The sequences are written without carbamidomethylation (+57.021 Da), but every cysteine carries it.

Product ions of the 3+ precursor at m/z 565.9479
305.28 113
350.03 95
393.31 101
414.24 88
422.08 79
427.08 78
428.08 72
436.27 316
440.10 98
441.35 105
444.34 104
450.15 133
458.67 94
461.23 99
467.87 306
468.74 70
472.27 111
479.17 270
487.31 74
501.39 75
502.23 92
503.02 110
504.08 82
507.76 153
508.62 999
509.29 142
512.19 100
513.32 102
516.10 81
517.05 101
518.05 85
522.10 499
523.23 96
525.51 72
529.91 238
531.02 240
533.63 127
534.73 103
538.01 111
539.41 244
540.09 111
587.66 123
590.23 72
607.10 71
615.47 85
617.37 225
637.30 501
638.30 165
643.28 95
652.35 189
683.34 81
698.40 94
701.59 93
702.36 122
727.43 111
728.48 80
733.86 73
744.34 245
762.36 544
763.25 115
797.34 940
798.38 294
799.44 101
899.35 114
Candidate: GDGAR[Label:13C(6)]PTTHCDEVLR[Label:13C(6)]
Confidence: 99%
Could also be: none found
Modifications: a heavy SILAC label on R5 and a heavy SILAC label on R15
Formula: C55[13C]12H110N24O25S
Calculated monoisotopic mass: 1694.8197 Da
Share of listed intensity explained: 53%
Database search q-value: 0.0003
Precursor neutral mass: 1694.822 Da
Stretches of unproven order: G1-D2, P6-T8, V13-R15
What each peak is: 393.31: y3; 522.10: y4; 637.30: y5; 797.34: y6; 467.87: y7^2+; 617.37: y10^2+; 698.40: y11^2+; 733.86: y12^2+; 508.62: y13^3+; 899.35: b9; 450.15: b9^2+; 587.66: b11^2+; 652.35: b12^2+; 744.34: b8-H2O; 643.28: b7-H2O or b12-H2O^2+; 762.36: b8 or y13^2+; 523.23: y4 M+1; 638.30: y5 M+1; 798.38: y6 M+1

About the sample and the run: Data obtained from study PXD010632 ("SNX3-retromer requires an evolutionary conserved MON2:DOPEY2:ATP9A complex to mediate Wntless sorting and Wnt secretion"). The specimen is from Homo sapiens. SILAC-labelled (light/medium/heavy) RPE-1 cells lysed in NP40 buffer; GFP nanotrap immunoisolation; pooled beads eluted in LDS buffer; SDS-PAGE separation; LC-MS/MS on LTQ Orbitrap Velos. Sample details: strain: RPE-1; material: cell lysate; extract: GFP nanotrap immunoprecipitation; silac channels: GFP (light), GFP-SNX3 (medium), GFP-SNX12 (heavy). enzyme=trypsin. The measurements used LTQ Orbitrap Velos as the mass spectrometer and CID for fragmentation. Fragments were measured at unit resolution, so match them within 0.5 m/z.